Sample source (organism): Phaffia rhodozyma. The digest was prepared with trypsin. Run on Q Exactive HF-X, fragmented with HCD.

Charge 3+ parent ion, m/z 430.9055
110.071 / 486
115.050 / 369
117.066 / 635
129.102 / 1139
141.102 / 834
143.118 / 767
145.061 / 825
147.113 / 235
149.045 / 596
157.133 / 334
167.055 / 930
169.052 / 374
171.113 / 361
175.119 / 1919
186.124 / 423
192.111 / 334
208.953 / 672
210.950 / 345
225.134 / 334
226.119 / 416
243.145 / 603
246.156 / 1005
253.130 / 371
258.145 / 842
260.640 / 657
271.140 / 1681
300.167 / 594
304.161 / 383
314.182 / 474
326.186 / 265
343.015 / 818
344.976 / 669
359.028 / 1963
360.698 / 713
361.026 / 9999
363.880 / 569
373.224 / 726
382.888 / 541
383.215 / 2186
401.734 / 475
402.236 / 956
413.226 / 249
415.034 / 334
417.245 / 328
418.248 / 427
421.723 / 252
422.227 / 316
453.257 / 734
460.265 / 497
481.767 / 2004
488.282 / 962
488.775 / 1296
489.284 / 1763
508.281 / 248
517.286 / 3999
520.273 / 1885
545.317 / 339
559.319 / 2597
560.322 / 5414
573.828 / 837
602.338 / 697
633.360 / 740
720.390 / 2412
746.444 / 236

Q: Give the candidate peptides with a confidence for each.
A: SGLAK(gg)SIHHAR
Chance of being right: 99%

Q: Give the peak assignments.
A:
y8²⁺: 517.286
y6: 720.390
y3: 383.215
y7²⁺: 481.767
y1: 175.119
y4: 520.273
y2: 246.156
b3: 258.145
y9²⁺: 573.828
b2: 145.061
y5: 633.360
y6²⁺: 360.698
y10²⁺: 602.338
y4²⁺: 260.640
a2: 117.066
y9³⁺: 382.888
imm H: 110.071
y3²⁺: 192.111
y8-H2O²⁺: 508.281